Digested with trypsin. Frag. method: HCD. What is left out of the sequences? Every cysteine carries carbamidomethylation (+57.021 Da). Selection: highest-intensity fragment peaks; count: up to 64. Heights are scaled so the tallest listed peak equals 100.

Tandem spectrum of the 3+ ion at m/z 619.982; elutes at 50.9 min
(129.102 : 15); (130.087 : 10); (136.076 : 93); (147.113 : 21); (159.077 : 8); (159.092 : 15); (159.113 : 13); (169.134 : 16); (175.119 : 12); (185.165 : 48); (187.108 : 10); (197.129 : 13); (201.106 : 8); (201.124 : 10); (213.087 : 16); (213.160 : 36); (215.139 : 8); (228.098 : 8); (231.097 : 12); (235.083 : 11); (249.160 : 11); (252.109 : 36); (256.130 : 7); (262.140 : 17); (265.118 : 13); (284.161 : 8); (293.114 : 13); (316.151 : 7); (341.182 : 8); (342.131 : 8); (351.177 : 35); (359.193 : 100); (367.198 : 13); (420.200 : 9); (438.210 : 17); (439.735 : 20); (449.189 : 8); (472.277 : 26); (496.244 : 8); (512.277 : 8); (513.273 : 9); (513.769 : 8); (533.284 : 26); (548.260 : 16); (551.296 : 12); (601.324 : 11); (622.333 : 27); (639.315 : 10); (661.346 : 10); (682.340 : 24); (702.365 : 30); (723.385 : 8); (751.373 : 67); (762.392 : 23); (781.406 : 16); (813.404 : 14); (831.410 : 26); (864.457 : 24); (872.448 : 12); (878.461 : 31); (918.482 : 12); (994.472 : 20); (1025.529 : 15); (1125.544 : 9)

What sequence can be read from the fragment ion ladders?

Precursor at m/z 619.982 and 3+, hence neutral mass 1856.924 Da.

y series, read from the C-terminus, beginning at water plus a proton (19.018):
y1 147.113: +128.095 = K
y2 262.140: +115.027 = D
y3 359.193: +97.053 = P
y4 472.277: +113.084 = L/I
y5 601.324: +129.047 = E
y6 702.365: +101.041 = T
y7 831.410: +129.045 = E
y8 994.472: +163.062 = Y
The last y ion falls 863.46 short of MH+, which corresponds to residues not identified by this step

b series, N-terminal residue first, counted from a proton (1.007):
b2 252.109: +251.102 = a gap (could be H + N, in either order)
b3 351.177: +99.068 = V
b4 438.210: +87.033 = S
b5 551.296: +113.086 = L/I
b6 622.333: +71.037 = A
b7 751.373: +129.040 = E
b8 864.457: +113.084 = L/I

Together the steps give [gap 251.102]VSLAELYETELPDK, with each open stretch written as its mass. Mass does not tell L from I, so L stands for either.

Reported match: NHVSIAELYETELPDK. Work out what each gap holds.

Gap 251.102 -> NH (251.102)
Total: 1856.916 Da calculated, 1856.924 Da from the precursor.

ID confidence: 99%
Explained peaks:
y1-H2O 129.102
y1-NH3 130.087
imm Y 136.076
y1 147.113
int VS-CO 159.113
int VS 187.108
int SI 201.124
int PD 213.087
int ET 231.097
b2-NH3 235.083
b2 252.109
y2 262.140
int YE-CO 265.118
int YE 293.114
y3-H2O 341.182
b3 351.177
y3 359.193
b4-H2O 420.200
b4 438.210
y4 472.277
b5-H2O 533.284
b5 551.296
y5 601.324
b6 622.333
y6 702.365
b7 751.373
y7-H2O 813.404
y7 831.410
b8 864.457
y15++ 872.448
y8 994.472